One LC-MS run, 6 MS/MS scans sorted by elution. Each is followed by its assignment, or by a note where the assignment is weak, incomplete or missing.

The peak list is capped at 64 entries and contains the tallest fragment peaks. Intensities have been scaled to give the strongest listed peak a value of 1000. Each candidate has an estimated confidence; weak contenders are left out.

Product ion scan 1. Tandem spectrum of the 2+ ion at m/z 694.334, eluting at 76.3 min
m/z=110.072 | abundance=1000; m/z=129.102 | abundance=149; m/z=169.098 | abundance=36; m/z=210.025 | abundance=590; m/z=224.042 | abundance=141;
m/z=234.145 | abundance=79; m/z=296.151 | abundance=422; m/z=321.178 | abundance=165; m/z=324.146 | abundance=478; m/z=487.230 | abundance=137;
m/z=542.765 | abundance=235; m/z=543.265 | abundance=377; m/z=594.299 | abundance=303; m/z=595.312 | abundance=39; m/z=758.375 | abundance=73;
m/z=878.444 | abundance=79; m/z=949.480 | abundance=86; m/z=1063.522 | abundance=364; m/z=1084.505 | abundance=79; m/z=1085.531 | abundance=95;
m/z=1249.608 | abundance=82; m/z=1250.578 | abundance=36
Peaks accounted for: immonium H 110.072, b2 324.146, a2 296.151, y10 1063.522, y5 594.299, y3 321.178, y1-18 129.102, y9 949.480, y11 1249.608, y8 878.444, y2 234.145
Call: HWNAGQVC(+57.02)ISSK with an M+1 precursor
Reliability: 99%
Runners-up: none close
Bonds covered: 7 of 11
Precursor neutral mass: 1386.653 Da (M+1 peak)

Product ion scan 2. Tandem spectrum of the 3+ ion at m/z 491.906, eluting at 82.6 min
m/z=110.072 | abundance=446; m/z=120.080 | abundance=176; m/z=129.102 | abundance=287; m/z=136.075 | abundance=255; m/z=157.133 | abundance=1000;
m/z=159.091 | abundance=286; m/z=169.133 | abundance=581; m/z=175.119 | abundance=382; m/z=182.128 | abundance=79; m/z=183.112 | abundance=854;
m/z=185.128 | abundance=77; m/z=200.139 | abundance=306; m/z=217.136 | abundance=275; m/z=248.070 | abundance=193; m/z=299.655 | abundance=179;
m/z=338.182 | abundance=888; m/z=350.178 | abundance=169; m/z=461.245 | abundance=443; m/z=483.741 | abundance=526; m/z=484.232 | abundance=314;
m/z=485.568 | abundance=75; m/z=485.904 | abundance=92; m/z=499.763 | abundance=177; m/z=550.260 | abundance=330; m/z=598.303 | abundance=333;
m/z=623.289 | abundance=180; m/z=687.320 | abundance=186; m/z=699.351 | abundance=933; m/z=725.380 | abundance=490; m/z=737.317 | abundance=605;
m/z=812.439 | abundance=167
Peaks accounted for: y6 699.351, immonium H 110.072, y4 461.245, y1 175.119, y5 598.303, a2 200.139, immonium W 159.091, y10^2 623.289, y5^2 299.655, y8^2 499.763, y6^2 350.178, y7 812.439, p-17^3 485.904, p-18^3 485.568
Call: QVSC(+57.02)WITHTNAR with an M+1 precursor
Reliability: 99%
Runners-up: none close
Bonds covered: 7 of 11
Precursor neutral mass: 1472.696 Da (M+1 peak)

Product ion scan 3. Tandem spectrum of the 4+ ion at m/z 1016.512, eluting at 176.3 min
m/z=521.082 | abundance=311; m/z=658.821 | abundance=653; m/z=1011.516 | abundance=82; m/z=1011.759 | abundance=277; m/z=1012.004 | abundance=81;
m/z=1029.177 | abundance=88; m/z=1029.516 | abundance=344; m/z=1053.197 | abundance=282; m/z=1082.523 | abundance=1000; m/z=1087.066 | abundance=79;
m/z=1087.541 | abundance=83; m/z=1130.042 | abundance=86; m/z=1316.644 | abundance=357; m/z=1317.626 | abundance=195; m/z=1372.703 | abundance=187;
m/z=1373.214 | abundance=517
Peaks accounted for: y9 1082.523, y11^2 658.821, b26^2+i 1373.214, y11 1316.644, y29^3+i 1029.516, b26^2 1372.703, y29^3 1029.177, y21^2 1130.042
Call: KLLEEQYAPSLVVGHHADGGAPVVFEPHPTYDNLFGR with an M+3 precursor
Reliability: 50%
Runners-up: KLLEEQ(+0.98)YAPSLVVGHHADGGAPVVFEPHPTYDNLFGR with an M+2 precursor 5%; something else 45%
The 1 Da shift has two readings: isotope or deamidation.
Precursor neutral mass: 4062.019 Da (M+3 peak)

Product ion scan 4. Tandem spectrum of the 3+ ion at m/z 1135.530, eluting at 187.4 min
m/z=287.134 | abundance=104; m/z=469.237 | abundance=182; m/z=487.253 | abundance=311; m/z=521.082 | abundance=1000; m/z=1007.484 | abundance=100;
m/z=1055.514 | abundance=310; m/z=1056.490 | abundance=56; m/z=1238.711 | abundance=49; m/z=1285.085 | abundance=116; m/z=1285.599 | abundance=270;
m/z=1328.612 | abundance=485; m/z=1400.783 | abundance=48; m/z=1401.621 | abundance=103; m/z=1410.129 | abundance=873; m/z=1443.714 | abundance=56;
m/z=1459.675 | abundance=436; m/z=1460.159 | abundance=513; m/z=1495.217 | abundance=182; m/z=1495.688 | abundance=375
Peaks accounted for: y24^2 1410.129, y23^2 1328.612, y25^2 1459.675, b5 487.253, y18^2 1055.514, b5-18 469.237, y22^2 1285.085, internal SQA 287.134, y24-17^2 1401.621
Call: SLSQAVYSTENN(+0.98)GHFGLNYEAYTHFTSPIR
Reliability: 55%
Runners-up: SLSQAVYSTEN(+0.98)NGHFGLNYEAYTHFTSPIR 5%; something else 40%
Same sequence; the site is what is uncertain.
Precursor neutral mass: 3403.568 Da

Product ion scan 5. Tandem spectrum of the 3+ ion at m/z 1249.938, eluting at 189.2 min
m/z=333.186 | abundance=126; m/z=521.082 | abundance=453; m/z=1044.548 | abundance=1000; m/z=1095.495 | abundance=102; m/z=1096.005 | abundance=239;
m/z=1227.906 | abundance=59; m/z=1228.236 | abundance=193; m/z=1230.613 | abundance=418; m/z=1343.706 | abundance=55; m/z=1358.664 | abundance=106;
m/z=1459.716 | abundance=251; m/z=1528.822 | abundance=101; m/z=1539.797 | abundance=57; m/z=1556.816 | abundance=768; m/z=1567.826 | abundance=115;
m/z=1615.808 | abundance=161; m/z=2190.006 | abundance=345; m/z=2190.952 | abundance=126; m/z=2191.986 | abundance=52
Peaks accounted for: y10 1044.548, b16 1556.816, y12 1230.613, y21 2190.006, y14 1459.716, y21^2+i 1096.005, y16 1615.808, y3 333.186, y13 1358.664, y21^2 1095.495, a16 1528.822, b16-17 1539.797, b13 1343.706
Call: QALREVGSVGQFAGGVPAMC(+57.02)DGVTQGEPGMELAIASR with an M+2 precursor
Reliability: 45%
Runners-up: QALRDIGSVGQFAGGVPAMC(+57.02)DGVTQGEPGMELAIASR with an M+2 precursor 15%; something else 40%
Another sequence also explains some of the peaks.
Precursor neutral mass: 3746.792 Da (M+2 peak)

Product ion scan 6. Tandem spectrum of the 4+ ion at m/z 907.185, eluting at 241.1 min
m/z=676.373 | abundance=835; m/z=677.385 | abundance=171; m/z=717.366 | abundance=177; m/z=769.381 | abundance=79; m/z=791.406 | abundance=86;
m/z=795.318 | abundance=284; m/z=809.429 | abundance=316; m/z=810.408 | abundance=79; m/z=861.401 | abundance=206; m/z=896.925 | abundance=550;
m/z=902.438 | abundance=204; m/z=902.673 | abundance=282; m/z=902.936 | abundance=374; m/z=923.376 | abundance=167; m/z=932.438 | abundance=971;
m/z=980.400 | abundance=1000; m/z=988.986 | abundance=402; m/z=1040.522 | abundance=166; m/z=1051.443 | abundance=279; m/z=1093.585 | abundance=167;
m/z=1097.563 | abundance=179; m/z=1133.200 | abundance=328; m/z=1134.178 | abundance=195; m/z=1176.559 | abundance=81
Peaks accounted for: y17^2 932.438, y16^2 896.925, y18^2 988.986, y31^3 1133.200, p-17^4 902.673, y15^2 861.401, p-18^4 902.438, y21^2 1176.559, b8-17 769.381
Call: QVTDTGAIDKMLDEMLAANAEQVEQYRAADEAK with an M+1 precursor
Reliability: 60%
Runners-up: something else 40%
Precursor neutral mass: 3624.711 Da (M+1 peak)

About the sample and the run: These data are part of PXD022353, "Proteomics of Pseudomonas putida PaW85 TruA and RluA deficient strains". Sample species: Pseudomonas putida KT2440. The sample: strain: PaW85 (KT2440 isogenic); material: whole cells; genotype: wild type; medium: M9 glucose + casamino acids; time: mid-log phase. Protease for the digest: trypsin. Instrument for these spectra: LTQ Orbitrap XL.